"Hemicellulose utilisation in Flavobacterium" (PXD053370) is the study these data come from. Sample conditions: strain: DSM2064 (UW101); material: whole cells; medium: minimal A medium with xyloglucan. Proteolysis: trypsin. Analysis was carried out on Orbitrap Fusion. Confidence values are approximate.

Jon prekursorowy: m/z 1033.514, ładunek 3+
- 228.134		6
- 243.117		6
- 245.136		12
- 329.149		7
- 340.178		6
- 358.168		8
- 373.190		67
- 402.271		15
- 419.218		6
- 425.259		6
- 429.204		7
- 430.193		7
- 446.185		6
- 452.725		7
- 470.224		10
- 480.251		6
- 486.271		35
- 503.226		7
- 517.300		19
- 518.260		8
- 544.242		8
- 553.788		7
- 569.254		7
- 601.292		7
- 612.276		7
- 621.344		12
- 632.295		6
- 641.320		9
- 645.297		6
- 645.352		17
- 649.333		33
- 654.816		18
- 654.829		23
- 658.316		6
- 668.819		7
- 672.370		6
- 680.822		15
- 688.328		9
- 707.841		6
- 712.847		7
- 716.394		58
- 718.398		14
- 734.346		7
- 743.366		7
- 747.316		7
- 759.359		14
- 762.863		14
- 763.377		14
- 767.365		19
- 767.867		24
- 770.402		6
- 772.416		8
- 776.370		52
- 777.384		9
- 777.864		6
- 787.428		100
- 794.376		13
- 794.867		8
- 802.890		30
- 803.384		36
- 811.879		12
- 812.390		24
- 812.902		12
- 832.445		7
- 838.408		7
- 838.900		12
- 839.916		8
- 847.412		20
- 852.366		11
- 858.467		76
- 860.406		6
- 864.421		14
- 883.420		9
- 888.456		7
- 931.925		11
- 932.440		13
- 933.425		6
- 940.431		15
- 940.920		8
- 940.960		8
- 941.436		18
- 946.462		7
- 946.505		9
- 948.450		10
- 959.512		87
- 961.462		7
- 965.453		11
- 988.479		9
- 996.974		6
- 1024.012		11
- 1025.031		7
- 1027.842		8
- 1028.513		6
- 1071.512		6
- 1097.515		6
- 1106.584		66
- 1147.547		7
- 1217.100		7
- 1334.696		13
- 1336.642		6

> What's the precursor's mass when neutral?
First m/z − 1.00728, then × 3: 3097.520 Da.

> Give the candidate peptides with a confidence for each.
MIQIYNTTEEINTAAADLFTAAAQDAIAK, 99%

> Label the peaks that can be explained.
228.134 -> int IN; 373.190 -> b3; 402.271 -> y4; 446.185 -> int NTTE; 486.271 -> b4; 517.300 -> y5; 553.788 -> y11^2; 621.344 -> a5; 645.352 -> y6; 649.333 -> b5; 716.394 -> y7; 763.377 -> b6; 770.402 -> y8-NH3; 787.428 -> y8; 847.412 -> b7-NH3; 858.467 -> y9; 864.421 -> b7; 948.450 -> b8-NH3; 959.512 -> y10; 1027.842 -> precursor-NH3^3; 1106.584 -> y11; 1217.100 -> y24-NH3^2; 1334.696 -> y13; 1336.642 -> b11

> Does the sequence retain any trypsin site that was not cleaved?
None.

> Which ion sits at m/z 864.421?
The ion at m/z 864.421 is b7, corresponding to the first 7 residues (MIQIYNT), charge 1+.